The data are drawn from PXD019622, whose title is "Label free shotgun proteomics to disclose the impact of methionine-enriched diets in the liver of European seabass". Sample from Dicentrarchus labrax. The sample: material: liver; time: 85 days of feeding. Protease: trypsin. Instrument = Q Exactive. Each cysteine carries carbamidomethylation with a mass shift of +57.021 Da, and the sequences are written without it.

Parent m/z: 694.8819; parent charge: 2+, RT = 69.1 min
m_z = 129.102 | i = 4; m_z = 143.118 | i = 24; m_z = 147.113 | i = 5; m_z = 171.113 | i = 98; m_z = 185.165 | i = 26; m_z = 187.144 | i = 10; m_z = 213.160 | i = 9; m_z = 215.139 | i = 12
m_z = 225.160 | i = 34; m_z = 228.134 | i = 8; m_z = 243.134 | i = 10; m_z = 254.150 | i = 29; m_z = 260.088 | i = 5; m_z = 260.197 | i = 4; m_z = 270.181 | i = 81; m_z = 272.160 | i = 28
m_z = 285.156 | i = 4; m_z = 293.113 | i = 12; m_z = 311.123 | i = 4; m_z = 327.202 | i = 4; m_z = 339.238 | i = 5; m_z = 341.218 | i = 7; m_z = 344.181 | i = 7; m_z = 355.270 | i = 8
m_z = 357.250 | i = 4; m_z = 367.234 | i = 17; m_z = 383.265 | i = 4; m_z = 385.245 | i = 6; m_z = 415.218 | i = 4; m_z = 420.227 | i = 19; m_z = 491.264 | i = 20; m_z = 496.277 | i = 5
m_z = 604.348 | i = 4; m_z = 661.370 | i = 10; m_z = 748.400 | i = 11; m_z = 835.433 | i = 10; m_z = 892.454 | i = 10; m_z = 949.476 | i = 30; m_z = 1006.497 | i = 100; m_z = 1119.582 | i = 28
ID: VAVIGGGSSGLACIK, high, 99%
Formula: C59H105N17O19S | Bond coverage: 13 of 14 | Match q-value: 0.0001 | Measured neutral mass: 1387.749 Da | Order not shown by the fragments: V1-A2
Peak assignments: 129.10 is y1-H2O; 143.12 is a2; 147.11 is y1; 171.11 is b2; 185.17 is VI-CO internal; 213.16 is VI internal; 228.13 is IGG internal; 260.20 is y2; 270.18 is b3; 285.16 is IGGG internal; 327.20 is VIGG internal; 341.22 is AVIG internal; 355.27 is a4; 383.27 is b4; 420.23 is y3; 491.26 is y4; 604.35 is y5; 661.37 is y6; 748.40 is y7; 835.43 is y8; 892.45 is y9; 949.48 is y10; 1006.50 is y11; 1119.58 is y12